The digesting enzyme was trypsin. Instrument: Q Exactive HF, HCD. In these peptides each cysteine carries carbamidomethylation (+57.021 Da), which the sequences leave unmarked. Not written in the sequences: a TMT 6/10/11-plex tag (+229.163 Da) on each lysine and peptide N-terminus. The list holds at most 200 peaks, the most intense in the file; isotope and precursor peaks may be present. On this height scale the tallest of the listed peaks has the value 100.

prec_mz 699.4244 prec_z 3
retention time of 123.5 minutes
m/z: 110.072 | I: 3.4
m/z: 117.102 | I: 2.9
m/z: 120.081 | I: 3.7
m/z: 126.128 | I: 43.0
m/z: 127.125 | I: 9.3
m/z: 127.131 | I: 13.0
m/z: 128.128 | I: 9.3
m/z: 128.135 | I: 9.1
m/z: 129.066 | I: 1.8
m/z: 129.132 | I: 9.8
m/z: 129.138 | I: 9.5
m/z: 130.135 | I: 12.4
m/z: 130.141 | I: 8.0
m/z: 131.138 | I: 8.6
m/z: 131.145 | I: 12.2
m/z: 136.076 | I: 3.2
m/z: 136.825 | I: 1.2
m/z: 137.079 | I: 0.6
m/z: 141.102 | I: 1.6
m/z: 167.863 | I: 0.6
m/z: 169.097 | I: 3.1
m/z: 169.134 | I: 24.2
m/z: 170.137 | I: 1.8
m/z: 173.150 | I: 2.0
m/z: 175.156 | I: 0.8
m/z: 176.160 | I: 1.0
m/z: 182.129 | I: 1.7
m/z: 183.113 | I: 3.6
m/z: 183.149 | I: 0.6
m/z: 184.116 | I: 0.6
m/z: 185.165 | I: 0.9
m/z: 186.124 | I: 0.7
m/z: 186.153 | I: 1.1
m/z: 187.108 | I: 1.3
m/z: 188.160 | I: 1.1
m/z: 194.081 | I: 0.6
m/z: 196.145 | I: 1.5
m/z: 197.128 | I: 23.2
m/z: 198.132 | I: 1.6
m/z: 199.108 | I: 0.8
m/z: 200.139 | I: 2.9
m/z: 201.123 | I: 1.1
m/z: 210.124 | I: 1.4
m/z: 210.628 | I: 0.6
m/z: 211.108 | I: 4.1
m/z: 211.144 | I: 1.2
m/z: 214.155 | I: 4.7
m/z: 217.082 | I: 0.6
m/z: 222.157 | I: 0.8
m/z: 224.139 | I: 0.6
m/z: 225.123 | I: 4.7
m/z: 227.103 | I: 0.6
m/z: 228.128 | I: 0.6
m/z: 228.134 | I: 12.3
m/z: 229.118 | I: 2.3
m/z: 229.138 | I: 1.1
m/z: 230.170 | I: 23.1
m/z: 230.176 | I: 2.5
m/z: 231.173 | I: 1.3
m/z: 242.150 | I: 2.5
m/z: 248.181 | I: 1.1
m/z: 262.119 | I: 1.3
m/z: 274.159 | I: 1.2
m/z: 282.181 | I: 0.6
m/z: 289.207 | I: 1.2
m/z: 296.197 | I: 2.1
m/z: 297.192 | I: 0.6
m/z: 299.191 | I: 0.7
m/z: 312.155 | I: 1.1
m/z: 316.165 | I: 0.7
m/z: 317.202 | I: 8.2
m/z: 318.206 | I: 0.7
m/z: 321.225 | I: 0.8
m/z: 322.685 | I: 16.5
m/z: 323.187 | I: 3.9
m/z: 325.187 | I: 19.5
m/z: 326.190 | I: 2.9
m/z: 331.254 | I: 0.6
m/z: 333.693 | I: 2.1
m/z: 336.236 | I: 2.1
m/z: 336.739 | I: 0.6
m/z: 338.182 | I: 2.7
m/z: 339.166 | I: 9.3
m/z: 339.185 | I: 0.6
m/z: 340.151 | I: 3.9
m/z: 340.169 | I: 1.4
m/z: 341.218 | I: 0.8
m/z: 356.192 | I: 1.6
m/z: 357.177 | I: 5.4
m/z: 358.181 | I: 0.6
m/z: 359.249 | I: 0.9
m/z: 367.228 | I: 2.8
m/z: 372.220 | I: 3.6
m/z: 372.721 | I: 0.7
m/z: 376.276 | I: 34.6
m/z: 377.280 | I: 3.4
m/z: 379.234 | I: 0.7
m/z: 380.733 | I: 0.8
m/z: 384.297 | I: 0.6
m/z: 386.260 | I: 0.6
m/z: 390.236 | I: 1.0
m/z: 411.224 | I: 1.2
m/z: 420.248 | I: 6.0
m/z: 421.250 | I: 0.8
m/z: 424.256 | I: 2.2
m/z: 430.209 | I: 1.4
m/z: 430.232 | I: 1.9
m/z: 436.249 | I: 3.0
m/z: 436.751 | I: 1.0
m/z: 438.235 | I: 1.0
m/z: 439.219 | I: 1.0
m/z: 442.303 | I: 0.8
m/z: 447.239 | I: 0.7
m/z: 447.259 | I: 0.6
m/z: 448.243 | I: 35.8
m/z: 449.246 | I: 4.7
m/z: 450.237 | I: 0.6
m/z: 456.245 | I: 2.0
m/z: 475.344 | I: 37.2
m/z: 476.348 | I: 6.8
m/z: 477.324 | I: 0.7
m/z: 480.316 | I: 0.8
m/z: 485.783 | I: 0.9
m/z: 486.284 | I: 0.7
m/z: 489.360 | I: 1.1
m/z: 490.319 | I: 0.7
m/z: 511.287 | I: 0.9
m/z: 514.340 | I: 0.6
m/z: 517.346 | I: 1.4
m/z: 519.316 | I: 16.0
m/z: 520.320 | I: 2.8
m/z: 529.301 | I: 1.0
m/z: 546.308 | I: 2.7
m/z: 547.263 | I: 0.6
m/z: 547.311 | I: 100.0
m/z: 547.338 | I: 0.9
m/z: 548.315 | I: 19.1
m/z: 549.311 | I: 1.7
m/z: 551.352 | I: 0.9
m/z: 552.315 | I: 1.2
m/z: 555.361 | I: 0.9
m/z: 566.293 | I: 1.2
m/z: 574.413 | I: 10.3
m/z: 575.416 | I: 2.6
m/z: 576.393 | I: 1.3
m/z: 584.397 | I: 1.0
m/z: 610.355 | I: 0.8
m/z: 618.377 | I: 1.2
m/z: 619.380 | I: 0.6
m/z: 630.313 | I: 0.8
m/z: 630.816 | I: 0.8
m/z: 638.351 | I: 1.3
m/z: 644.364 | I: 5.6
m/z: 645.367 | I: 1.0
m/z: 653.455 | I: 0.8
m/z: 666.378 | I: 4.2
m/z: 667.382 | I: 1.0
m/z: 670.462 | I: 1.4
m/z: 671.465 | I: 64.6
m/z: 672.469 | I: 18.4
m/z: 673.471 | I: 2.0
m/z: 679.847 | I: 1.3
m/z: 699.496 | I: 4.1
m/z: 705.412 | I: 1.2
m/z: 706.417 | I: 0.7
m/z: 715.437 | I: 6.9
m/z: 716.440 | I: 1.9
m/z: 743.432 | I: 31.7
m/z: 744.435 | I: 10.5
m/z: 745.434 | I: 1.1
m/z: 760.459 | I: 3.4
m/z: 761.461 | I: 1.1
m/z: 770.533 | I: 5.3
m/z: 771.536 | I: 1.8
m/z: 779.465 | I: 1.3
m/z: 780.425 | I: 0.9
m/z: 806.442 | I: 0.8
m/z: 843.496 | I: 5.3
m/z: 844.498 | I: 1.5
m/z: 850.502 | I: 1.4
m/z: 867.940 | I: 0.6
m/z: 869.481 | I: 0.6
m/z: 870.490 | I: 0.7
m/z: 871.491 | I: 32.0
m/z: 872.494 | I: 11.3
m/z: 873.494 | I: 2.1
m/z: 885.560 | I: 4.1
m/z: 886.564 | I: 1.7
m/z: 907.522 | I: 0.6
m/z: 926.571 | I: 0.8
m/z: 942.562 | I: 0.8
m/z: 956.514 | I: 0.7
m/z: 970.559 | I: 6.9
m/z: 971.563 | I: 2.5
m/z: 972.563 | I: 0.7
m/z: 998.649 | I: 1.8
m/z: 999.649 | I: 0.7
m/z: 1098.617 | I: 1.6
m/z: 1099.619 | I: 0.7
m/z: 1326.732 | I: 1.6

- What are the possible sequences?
  SMVPVQVQLDVPVVK (0.99)

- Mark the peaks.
  y_1 376.28, y_2 475.34, y_3 574.41, y_4 671.47, y_4++ 336.24, y_5 770.53, y_6 885.56, y_7 998.65, b_1 317.20, b_2 448.24, b_3 547.31, b_4 644.36, b_5 743.43, b_6 871.49, b_7 970.56, b_8 1098.62, b_10 1326.73, y_1-NH3 359.25, y_4-H2O 653.46, b_2-H2O 430.23, b_3-H2O 529.30, a_1 289.21, a_2 420.25, a_3 519.32, a_5 715.44, a_6 843.50, a_7 942.56, VP-CO internal 169.13, VP internal 197.13, VQ-CO internal 200.14, LD-CO internal 201.12, QL-CO internal 214.16, VQ internal 228.13, LD internal 229.12, QL internal 242.15, VPV internal 296.20, DVP internal 312.16, PVQ internal 325.19, VQL internal 341.22, QVQ internal 356.19, QLD internal 357.18, DVPV internal 411.22, VPVQ internal 424.26, VQLD internal 456.25, PVQVQ internal 552.32, intact tag 230.17, reporter ion 126.13, reporter ion 127.13, reporter ion 127.13, reporter ion 128.13, reporter ion 128.14, reporter ion 129.13, reporter ion 129.14, reporter ion 130.14, reporter ion 130.14, reporter ion 131.14, reporter ion 131.15, VP-CO internal 13C 170.14, VP internal 13C 198.13, VQ internal 13C 229.14, intact tag 13C 231.17, b_1 13C 318.21, PVQ internal 13C 326.19, y_4++ 13C 336.74, QLD internal 13C 358.18, y_1 13C 377.28, a_2 13C 421.25, b_2 13C 449.25, y_2 13C 476.35, a_3 13C 520.32, b_3 13C 548.32, y_3 13C 575.42, b_4 13C 645.37, y_4 13C 672.47, y_4 13C2 673.47, a_5 13C 716.44, b_5 13C 744.44, b_5 13C2 745.43, y_5 13C 771.54, a_6 13C 844.50, b_6 13C 872.49, b_6 13C2 873.49, y_6 13C 886.56, b_7 13C 971.56, b_7 13C2 972.56, y_7 13C 999.65, b_8 13C 1099.62

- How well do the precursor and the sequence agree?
  The computed m/z is 699.4233; the error is therefore +1.6 ppm.